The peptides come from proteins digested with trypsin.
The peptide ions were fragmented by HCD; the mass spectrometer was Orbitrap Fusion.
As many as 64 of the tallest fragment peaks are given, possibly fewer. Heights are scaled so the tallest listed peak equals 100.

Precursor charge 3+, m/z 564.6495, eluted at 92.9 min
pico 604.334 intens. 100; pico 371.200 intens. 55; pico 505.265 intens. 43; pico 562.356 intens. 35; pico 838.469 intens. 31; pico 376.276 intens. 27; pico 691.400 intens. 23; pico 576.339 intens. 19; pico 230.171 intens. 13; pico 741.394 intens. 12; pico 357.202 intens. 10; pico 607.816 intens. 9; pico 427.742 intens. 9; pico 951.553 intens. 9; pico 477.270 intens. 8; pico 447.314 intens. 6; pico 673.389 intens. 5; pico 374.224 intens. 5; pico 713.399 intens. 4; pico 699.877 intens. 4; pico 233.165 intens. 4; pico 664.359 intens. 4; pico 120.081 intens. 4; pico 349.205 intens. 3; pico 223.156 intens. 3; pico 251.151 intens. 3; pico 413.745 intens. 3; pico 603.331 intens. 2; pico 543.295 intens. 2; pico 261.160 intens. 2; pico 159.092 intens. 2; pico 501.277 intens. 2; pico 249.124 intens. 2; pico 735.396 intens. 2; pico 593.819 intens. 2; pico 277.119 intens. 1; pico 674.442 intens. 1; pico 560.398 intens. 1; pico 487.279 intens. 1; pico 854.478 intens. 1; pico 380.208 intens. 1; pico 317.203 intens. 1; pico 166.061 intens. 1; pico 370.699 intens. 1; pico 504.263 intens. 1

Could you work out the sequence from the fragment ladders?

The precursor m/z of 564.6495 at charge 3+ translates to a neutral mass of 1690.927 Da.

Stepping through the y ions from the C-terminus, beginning from water plus a proton (19.018):
y1 376.276: +357.258 = K(+229.16)
y2 562.356: +186.080 = W
y3 691.400: +129.044 = E
y4 838.469: +147.069 = F
y5 951.553: +113.084 = L/I
From the final y ion to the full peptide (MH+): 740.38 = an open gap

b series (read from the N-terminus; start 1.007, a proton):
b1 317.203: +316.196 = S with the terminal +229.16
b2 374.224: +57.021 = G
b3 505.265: +131.041 = M
b4 604.334: +99.069 = V
b5 741.394: +137.060 = H
b6 854.478: +113.084 = L/I

The match is the peptide [TMT6plex]-SGMVHLFEWK[TMT6plex]. Its calculated mass is 1690.927 Da. Note that the steps do not separate L from I.

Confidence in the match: 0.99
Matched peaks: y1 at 376.28, y2 at 562.36, y3 at 691.40, y4 at 838.47, y5 at 951.55, b1 at 317.20, b2 at 374.22, b3 at 505.27, b4 at 604.33, b5 at 741.39, b5^2 at 371.20, b6 at 854.48, b6^2 at 427.74, b7^2 at 501.28, y3-H2O at 673.39, a3 at 477.27, a4 at 576.34, a5 at 713.40, HL-CO internal at 223.16, LF-CO internal at 233.17, FE-CO internal at 249.12, HL internal at 251.15, LF internal at 261.16, FE internal at 277.12, imm F at 120.08, imm W at 159.09, intact tag at 230.17